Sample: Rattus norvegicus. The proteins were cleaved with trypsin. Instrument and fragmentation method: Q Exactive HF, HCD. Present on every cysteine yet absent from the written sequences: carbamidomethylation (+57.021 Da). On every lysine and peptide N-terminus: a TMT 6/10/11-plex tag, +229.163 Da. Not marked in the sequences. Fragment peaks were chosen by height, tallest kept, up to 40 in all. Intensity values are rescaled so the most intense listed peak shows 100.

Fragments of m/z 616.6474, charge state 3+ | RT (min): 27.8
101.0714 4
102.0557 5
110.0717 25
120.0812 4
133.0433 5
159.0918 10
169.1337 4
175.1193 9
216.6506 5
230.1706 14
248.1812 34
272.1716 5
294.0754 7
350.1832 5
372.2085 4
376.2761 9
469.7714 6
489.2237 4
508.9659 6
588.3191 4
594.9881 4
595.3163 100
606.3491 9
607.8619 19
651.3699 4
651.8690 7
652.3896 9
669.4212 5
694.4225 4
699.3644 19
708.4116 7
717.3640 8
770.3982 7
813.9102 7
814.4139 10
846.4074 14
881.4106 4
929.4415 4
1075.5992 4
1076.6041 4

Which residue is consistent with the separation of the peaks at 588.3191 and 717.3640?
That is a gap of 129.0449, so it matches glutamate (E) (residue mass 129.0426).

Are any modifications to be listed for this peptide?
Yes. To report: oxidation on M6.

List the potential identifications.
EQTEEM[Oxidation]WGALRPR - confident

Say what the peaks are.
Q immonium = 101.07, E immonium = 102.06, W immonium = 159.09, y1 = 175.12, tag ion = 230.17, y2 = 272.17, b3 = 588.32, parent-CH4SO+++ = 595.32, y6-NH3 = 652.39, y6 = 669.42, b4 = 717.36, b5 = 846.41, b6-CH4SO = 929.44

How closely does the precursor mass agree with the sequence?
Theoretical m/z 616.6472; mass error +0.3 ppm.

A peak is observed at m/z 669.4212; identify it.
The signal at m/z 669.4212 corresponds to y6, namely the last 6 residues (GALRPR), charge 1+.

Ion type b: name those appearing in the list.
b3, b4 and b5.